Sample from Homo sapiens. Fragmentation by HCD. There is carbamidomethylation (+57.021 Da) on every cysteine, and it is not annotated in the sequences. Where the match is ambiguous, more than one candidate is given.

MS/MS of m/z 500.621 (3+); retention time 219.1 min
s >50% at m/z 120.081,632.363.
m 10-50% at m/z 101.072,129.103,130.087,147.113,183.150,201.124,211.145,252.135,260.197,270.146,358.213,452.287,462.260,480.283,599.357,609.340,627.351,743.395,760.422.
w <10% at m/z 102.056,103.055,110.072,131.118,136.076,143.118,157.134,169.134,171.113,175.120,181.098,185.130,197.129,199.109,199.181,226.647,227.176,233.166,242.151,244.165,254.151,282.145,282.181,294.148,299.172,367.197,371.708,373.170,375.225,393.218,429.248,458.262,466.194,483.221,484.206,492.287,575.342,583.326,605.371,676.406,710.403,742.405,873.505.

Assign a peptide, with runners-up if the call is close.
1) PTAPIFLQGLSDLK: very strong

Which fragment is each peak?
101.07	Imm-Q
120.08	Imm-F
129.10	y1-H2O
130.09	y1-NH3
147.11	y1
171.11	a2
181.10	b2-H2O
183.15	int. PI-CO
199.11	b2
201.12	int. LS
211.15	int. PI
242.15	a3
252.14	b3-H2O
260.20	y2
270.15	b3
282.18	int. API
299.17	int. LQG
358.21	int. PIF
367.20	b4
371.71	y7-H2O++
373.17	int. GLSD
375.23	y3
429.25	int. APIF
452.29	a5
462.26	y4
480.28	b5
575.34	y5
599.36	a6
609.34	b6-H2O
627.35	b6
632.36	y6
742.41	y7-H2O
743.40	y7-NH3
760.42	y7
873.51	y8